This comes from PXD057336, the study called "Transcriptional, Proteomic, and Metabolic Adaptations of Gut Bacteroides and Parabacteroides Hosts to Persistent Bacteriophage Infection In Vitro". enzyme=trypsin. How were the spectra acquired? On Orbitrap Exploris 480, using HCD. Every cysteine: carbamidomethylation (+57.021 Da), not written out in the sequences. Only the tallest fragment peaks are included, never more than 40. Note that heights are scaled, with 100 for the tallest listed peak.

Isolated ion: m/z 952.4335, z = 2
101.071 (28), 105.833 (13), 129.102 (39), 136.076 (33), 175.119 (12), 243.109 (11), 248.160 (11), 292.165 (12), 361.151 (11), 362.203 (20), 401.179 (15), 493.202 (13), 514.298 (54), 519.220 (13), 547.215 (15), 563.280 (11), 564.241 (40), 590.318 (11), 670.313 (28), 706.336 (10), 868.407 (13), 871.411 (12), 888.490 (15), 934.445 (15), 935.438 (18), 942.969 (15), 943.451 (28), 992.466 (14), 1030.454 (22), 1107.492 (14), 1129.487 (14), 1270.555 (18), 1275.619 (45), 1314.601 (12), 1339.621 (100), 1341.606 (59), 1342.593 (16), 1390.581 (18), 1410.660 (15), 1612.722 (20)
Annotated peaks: 175.119 y1 | 514.298 y4 | 992.466 y8 | 1107.492 y9 | 1270.555 y10 | 1341.606 y11 | 1612.722 y14 | 292.165 b2 | 563.280 b5 | 1390.581 b12 | 1129.487 b10-NH3 | 136.076 immonium Y
Candidate: YKDGVAYDSFEDPELR
Certainty: 0.90
Other contenders: none
Mods: none | Chemical formula: C85H122N20O30 | Precursor mass error: -5.8 ppm | Cleavages seen: 7 of 15 | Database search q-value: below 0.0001
Probable second peptide in the scan: YSQNAPLNM(+15.99)YDEVNTK, 2+, precursor 951.93. Ions: 248.160 y2 | 362.203 y3 | 493.202 b4 | 564.241 b5 | 590.318 y5 | 868.407 y7 | 1339.621 y11 | 1410.660 y12